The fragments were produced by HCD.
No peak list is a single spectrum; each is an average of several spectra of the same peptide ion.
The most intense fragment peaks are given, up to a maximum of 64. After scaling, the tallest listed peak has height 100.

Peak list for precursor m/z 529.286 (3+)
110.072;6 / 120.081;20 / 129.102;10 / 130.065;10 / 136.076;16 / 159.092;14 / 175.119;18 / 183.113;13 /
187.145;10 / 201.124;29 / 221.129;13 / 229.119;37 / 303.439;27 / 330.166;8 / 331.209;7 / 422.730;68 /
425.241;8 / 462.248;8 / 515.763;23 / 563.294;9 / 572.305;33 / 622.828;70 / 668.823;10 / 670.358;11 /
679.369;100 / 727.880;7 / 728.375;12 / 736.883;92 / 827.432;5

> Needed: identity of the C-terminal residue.
Residue: arginine (R).

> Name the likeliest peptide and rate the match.
IDLTLADWAQQRR
Confidence in the match: firm, 99%

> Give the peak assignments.
175.119 = y1 | 422.730 = y6^2+ | 515.763 = y8^2+ | 572.305 = y9^2+ | 622.828 = y10^2+ | 679.369 = y11^2+ | 736.883 = y12^2+ | 229.119 = b2 | 827.432 = y6-17 | 563.294 = y9-18^2+ | 670.358 = y11-18^2+ | 727.880 = y12-18^2+ | 728.375 = y12-17^2+ | 425.241 = b4-18 | 201.124 = a2 | 330.166 = internal-DLT | 159.092 = Imm-W